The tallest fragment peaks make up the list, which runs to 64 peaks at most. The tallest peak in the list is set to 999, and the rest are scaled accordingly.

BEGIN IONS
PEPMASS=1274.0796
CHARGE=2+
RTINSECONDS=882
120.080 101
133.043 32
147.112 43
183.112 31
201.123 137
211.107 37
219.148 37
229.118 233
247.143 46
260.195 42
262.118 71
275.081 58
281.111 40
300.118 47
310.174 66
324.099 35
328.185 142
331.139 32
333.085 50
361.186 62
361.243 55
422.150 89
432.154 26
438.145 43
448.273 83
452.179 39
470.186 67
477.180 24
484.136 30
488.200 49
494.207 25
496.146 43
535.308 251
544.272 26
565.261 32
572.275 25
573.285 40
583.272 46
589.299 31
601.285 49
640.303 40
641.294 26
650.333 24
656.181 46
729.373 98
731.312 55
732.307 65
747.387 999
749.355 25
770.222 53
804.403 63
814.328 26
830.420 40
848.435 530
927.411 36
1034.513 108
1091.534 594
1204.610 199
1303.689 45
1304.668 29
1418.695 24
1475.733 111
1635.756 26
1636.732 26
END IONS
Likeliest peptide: EVVFNC[Carbamidomethyl]YC[Carbamidomethyl]GDVIGWTPDSSTLK
P(correct): 50%
Not ruled out: EVVFNC[Carbamidomethyl]YC[Carbamidomethyl]GDVIGWTPDSSTIK - 50%
Neutral mass: 2546.145 Da
Explained peaks for the first candidate: y1 +K (147.11); y2 +L (260.20); y3 +T (361.24); y4 +S (448.27); y5 +S (535.31); y6 +D (650.33); y7 +P (747.39); y8 +T (848.44); y9 +W (1034.51); y10 +G (1091.53); y11 +I (1204.61); y12 +V (1303.69); y13 +D (1418.70); y14 +G (1475.73); y15 +C[Carbamidomethyl] (1635.76); b2 +EV (229.12); b3 +V (328.19); b5 +FN (589.30); y7-H2O (729.37); y8-H2O (830.42); b2-H2O (211.11); b3-H2O (310.17); b5-NH3 (572.28); b6-H2O (731.31); b6-NH3 (732.31); a2 (201.12); VF-CO internal (219.15); VF internal (247.14); FN internal (262.12); NC[Carbamidomethyl] internal (275.08); PDS internal (300.12); C[Carbamidomethyl]Y internal (324.10); C[Carbamidomethyl]GD internal (333.09); VFN internal (361.19); FNC[Carbamidomethyl] internal (422.15); C[Carbamidomethyl]GDV internal (432.15); NC[Carbamidomethyl]Y internal (438.15); PDSST internal (488.20); YC[Carbamidomethyl]GD internal (496.15); PDSSTL internal (601.29); imm F (120.08); imm C(cam) (133.04)

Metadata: Conditions of this sample: material: cells. Digestion protease: trypsin. Acquisition was done on Orbitrap Fusion Lumos.